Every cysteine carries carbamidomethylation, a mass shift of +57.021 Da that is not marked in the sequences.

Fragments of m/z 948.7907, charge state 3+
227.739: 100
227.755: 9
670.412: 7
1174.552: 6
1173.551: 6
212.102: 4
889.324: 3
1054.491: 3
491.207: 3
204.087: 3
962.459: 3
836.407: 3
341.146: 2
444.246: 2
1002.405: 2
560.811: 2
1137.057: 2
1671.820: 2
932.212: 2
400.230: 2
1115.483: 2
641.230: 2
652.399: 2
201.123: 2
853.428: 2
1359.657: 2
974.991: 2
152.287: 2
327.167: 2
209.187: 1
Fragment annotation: 491.207 (y4); 962.459 (y8); 1173.551 (y10 +PN); 444.246 (b5); 670.412 (b7 +LI); 1671.820 (b16); 327.167 (b4-18); 652.399 (b7-18); 1174.552 (y10 isotope)
Peptide: GTSVVLICPQDGMEAIPNPFVQQQDT (low)
Measured neutral mass: 2843.350 Da

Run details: Protease used: trypsin. The fragments were produced by HCD.